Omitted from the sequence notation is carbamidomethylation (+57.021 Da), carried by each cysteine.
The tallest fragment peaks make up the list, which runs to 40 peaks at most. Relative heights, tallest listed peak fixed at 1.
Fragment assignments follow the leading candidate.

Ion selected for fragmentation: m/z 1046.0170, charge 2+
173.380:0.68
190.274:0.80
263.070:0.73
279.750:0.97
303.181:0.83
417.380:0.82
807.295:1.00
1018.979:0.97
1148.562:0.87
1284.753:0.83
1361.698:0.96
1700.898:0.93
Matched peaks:
303.181: y2
1284.753: y11
263.070: b2
807.295: b8
Sequence: M(+15.99)DTEGGAELETLIALLDQR
Assignment confidence: 0.60
Other possibilities: anything else (0.40)
Measured neutral mass: 2090.019 Da

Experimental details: The sample material stems from Ferrimicrobium acidiphilum DSM 19497. Recorded for this sample: strain: DSM 19497; material: cells. Peptides were generated by digestion with trypsin. Instrument = Orbitrap Fusion; fragmentation = HCD.